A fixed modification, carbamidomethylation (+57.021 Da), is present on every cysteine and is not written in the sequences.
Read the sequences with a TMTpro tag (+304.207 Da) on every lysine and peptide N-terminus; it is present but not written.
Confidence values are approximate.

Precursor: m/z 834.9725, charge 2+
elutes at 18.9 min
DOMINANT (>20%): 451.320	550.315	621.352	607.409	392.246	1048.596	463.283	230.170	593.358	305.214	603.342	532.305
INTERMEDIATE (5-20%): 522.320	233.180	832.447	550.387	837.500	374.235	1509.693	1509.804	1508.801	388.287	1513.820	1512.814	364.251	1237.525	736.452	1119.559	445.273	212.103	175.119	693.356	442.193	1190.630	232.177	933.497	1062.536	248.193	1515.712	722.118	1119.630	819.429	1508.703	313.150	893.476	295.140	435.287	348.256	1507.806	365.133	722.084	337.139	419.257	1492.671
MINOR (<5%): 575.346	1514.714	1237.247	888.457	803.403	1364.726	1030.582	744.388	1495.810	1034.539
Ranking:
- SASAPNTEGVK, confident
Formula: C59[13C]14H123N15[15N]4O24; Error: -2.1 ppm; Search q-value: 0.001; Organism: Rattus norvegicus; Precursor neutral mass: 1667.930 Da
Labelled peaks: 212.103 internal PN, 295.140 internal PNT-H2O, 305.214 whole tag, 313.150 internal PNT, 364.251 a1+, 392.246 b1+, 419.257 y5++, 435.287 a2+, 442.193 internal PNTE, 445.273 b2-H2O+, 451.320 y1+, 463.283 b2+, 522.320 a3+, 532.305 b3-H2O+, 550.315 b3+, 550.387 y2+, 593.358 a4+, 603.342 b4-H2O+, 607.409 y3+, 621.352 b4+, 736.452 y4+, 832.447 b6+, 837.500 y5+, 933.497 b7+, 1030.582 y7-H2O+, 1034.539 a8+, 1048.596 y7+, 1062.536 b8+, 1119.559 b9+, 1119.630 y8+

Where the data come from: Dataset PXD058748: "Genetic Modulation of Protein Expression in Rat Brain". Biological source: Rattus norvegicus. Experimental condition: material: whole brain. Cleaved with trypsin. Mass spectrometer: Orbitrap Fusion. Fragmentation method: HCD.